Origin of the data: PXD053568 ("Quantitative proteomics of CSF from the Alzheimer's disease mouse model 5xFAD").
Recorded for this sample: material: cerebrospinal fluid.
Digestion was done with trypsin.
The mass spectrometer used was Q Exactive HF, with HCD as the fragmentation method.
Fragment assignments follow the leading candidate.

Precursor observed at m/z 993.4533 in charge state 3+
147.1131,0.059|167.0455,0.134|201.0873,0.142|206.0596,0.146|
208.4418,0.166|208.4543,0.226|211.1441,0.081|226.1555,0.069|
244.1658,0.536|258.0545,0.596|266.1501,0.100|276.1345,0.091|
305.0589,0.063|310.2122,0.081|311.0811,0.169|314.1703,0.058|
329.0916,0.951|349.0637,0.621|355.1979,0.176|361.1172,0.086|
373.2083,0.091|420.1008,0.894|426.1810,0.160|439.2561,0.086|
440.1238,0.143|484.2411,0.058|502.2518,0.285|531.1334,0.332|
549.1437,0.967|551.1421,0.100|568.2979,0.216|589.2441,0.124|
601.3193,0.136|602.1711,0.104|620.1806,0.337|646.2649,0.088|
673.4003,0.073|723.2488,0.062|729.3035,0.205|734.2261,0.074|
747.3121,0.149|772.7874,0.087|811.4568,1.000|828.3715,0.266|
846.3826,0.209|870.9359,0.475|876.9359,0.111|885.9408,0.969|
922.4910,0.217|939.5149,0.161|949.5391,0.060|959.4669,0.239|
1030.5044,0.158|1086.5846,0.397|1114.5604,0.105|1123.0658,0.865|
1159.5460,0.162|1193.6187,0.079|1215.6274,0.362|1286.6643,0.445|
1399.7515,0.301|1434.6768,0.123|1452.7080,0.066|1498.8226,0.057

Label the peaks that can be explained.
147.1131 y1 | 201.0873 AE internal | 211.1441 PL internal | 226.1555 y2-H2O | 244.1658 y2 | 266.1501 PPA internal | 276.1345 FQ internal | 310.2122 PLV internal | 314.1703 LAE internal | 349.0637 b2 | 355.1979 y3-H2O | 361.1172 C[Carbamidomethyl]AE internal | 373.2083 y3 | 420.1008 b3 | 426.1810 PPAC[Carbamidomethyl] internal | 439.2561 PLVE internal | 484.2411 y4-H2O | 502.2518 y4 | 531.1334 b4-H2O | 549.1437 b4 | 568.2979 PLVEE internal | 589.2441 PPAC[Carbamidomethyl]Y internal | 601.3193 y5 | 602.1711 b5-H2O | 620.1806 b5 | 646.2649 PPAC[Carbamidomethyl]YG internal | 734.2261 b6 | 811.4568 y7 | 922.4910 y8-NH3 | 939.5149 y8 | 1086.5846 y9 | 1114.5604 y20-NH3++ | 1123.0658 y20++ | 1215.6274 y10 | 1286.6643 y11 | 1399.7515 y12 | 1498.8226 y13

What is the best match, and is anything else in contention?
[Formyl]-C[Carbamidomethyl]C[Carbamidomethyl]AEANPPAC[Carbamidomethyl]YGTVLAEFQPLVEEPK
Posterior probability: 90%

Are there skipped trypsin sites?
Missed sites: 0.

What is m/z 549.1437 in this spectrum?
The signal at m/z 549.1437 corresponds to b4, namely the first 4 residues (CCAE), charge 1+.

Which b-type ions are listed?
b2, b3, b4, b5 and b6.

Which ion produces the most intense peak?
The peak at m/z 811.4568 is y7: the last 7 residues (PLVEEPK), charge 1+.